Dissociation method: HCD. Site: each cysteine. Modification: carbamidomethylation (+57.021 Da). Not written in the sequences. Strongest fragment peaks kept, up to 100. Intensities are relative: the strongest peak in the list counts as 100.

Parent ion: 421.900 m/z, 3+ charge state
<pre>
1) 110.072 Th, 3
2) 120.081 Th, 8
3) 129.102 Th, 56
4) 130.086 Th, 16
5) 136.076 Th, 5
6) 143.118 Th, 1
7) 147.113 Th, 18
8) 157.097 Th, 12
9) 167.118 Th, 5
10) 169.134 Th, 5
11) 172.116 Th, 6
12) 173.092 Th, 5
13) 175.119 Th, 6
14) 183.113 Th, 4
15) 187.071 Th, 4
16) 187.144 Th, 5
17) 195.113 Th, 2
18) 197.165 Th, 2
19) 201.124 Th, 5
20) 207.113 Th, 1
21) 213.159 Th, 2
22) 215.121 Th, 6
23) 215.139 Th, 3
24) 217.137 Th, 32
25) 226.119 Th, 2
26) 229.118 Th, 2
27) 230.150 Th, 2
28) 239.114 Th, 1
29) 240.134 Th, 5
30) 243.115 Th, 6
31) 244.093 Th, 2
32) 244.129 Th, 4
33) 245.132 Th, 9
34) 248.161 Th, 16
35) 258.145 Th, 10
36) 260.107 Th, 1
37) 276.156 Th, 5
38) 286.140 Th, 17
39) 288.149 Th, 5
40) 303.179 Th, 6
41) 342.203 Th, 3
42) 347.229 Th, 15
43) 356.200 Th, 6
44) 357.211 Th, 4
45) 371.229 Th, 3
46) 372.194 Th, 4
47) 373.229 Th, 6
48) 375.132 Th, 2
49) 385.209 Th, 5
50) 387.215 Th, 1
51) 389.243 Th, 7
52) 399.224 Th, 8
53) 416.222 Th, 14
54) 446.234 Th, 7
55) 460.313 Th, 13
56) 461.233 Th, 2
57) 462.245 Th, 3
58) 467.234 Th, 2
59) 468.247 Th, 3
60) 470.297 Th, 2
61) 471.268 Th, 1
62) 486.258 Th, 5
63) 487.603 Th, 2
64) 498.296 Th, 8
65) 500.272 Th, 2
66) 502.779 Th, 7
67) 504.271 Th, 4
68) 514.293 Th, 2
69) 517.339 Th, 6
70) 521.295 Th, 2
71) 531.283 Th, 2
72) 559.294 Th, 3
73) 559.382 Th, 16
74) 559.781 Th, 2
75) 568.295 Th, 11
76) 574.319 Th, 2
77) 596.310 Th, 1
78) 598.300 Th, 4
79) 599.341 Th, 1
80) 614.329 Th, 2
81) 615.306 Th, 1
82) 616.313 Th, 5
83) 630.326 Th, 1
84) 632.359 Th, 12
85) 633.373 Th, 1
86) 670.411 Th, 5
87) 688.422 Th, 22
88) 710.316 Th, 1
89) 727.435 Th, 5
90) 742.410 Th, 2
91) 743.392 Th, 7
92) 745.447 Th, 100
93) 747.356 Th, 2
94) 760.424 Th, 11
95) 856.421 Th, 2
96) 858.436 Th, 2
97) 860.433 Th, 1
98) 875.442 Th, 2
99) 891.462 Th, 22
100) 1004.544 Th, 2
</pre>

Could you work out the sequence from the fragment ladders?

Precursor (3+) at m/z 421.900: neutral mass 1262.678 Da.

Beginning at water plus a proton (19.018), read the y ions from the C-terminus:
y1 147.113: +128.095 = K
y2 276.156: +129.043 = E
y3 389.243: +113.087 = L/I
y4 517.339: +128.096 = K
y5 632.359: +115.020 = D
y6 760.424: +128.065 = Q
y7 891.462: +131.038 = M
y8 1004.544: +113.082 = L/I
Between the last y ion and the whole peptide (MH+): 259.14 = a mass that would fit K + M

b-ion ladder, read starting at the N-terminus, from a single proton (1.007):
b? 373.229: +372.222 = residues not identified by this step
b? 504.271: +131.042 = M
b? 747.356: +243.085 = a mass that would fit D + Q, or E + N, or G + W
b? 875.442: +128.086 = K
Final b -> MH+ less water: 370.23 = residues not identified by this step

Partial sequence: (259.14 Da)LMQDKLEK. Leu and Ile weigh the same, so both are written L.

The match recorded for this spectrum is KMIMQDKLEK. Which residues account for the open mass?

259.14 Da is KM, whose residues add up to 259.135.
Its calculated mass is 1262.673 Da, and the precursor gives 1262.678.

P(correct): 99%
Fragment matches: 129.102 -> y1-H2O | 130.086 -> y1-NH3 | 147.113 -> y1 | 243.115 -> b2-NH3 | 244.129 -> b4-NH3++ | 258.145 -> y2-H2O | 276.156 -> y2 | 356.200 -> b3-NH3 | 371.229 -> y3-H2O | 372.194 -> y6-NH3++ | 373.229 -> b3 | 375.132 -> int. MQD | 389.243 -> y3 | 416.222 -> p-NH3+++ | 446.234 -> y7++ | 486.258 -> b4-H2O | 502.779 -> y8++ | 504.271 -> b4 | 517.339 -> y4 | 559.294 -> b9++ | 559.781 -> y9-NH3++ | 568.295 -> y9++ | 615.306 -> b5-NH3 | 632.359 -> y5 | 742.410 -> y6-H2O | 743.392 -> y6-NH3 | 747.356 -> b6 | 760.424 -> y6 | 858.436 -> b7-NH3 | 875.442 -> b7 | 891.462 -> y7 | 1004.544 -> y8